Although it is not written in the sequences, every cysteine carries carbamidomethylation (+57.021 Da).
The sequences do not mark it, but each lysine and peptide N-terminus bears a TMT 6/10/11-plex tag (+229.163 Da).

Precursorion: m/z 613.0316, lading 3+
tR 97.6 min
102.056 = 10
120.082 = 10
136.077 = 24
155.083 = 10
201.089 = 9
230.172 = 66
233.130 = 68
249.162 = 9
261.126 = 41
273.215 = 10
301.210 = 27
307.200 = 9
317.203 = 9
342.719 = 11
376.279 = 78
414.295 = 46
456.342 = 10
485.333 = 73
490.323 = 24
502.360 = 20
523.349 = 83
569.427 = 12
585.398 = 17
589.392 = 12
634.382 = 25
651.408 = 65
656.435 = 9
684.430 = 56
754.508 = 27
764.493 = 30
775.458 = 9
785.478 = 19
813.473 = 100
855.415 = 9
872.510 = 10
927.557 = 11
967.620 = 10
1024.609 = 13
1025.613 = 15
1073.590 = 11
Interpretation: ALAQAEPYIQFK (0.99)
Mods: only the fixed ones | Theoretical neutral mass: 1836.0551 Da | Mass error: +9.7 ppm | Cleavages seen: 10 of 11 | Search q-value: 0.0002 | Residues whose order the peaks leave open: Q4-A5
Labelled peaks:
- y1, 376.279
- y2, 523.349
- y3, 651.408
- y4, 764.493
- y5, 927.557
- y6, 1024.609
- b1, 301.210
- b2, 414.295
- b3, 485.333
- b5, 684.430
- b6, 813.473
- b8, 1073.590
- y3-NH3, 634.382
- a1, 273.215
- a5, 656.435
- a6, 785.478
- int(AE), 201.089
- int(PY-CO), 233.130
- int(PY), 261.126
- imm(E), 102.056
- imm(F), 120.082
- imm(Y), 136.077
- whole tag, 230.172
- y6 M+1, 1025.613

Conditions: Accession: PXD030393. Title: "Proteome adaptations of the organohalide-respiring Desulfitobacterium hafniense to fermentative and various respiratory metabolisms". Species sampled: Desulfitobacterium hafniense DCB-2. Sample details: strain: DCB-2; material: cells; extract: OFF-Gel peptide fraction; fraction: 07. Protein cleavage by trypsin. Note that the data were acquired on Orbitrap Fusion Lumos with HCD fragmentation.